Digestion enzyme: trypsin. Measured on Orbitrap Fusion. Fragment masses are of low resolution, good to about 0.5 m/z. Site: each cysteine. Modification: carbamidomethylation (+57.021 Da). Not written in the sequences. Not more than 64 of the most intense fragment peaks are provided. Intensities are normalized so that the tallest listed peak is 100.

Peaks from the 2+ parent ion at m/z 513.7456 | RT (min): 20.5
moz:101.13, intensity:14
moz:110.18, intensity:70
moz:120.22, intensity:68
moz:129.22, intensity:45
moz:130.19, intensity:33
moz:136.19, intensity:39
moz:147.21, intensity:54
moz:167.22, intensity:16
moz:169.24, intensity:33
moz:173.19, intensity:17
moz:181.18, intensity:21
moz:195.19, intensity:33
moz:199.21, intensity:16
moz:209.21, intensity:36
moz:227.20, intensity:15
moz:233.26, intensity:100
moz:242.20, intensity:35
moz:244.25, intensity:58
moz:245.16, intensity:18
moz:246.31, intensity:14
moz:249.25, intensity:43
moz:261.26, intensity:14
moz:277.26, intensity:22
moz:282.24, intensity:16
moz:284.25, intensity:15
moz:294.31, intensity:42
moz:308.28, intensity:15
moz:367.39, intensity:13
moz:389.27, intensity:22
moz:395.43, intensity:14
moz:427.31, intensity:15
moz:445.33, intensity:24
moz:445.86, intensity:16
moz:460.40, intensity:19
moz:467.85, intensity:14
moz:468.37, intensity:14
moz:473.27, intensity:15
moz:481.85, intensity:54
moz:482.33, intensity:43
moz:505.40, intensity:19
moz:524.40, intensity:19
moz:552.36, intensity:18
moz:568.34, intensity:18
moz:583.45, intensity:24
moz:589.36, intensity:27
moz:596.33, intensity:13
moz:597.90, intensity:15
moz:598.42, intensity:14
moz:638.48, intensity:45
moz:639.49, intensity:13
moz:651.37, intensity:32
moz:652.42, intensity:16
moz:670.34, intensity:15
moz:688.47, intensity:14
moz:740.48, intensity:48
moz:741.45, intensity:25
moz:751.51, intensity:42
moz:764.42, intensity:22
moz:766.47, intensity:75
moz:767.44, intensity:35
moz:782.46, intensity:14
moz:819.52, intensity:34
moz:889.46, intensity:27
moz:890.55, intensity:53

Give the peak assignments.
y1 147.21
y2 294.31
y4 552.36
y5 651.37
y6 766.47
b2 261.26
y1-18 129.22
a2 233.26
y5 13C 652.42
y6 13C 767.44

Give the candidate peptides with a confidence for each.
M(ox)IDVEEFK
How sure: almost certain

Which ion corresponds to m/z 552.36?
The peak at m/z 552.36 is assigned to y4, which represents the last 4 residues (EEFK), charge 1+.

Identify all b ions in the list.
b2.

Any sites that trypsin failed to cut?
Zero.

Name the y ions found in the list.
y1, y2, y4, y5 and y6.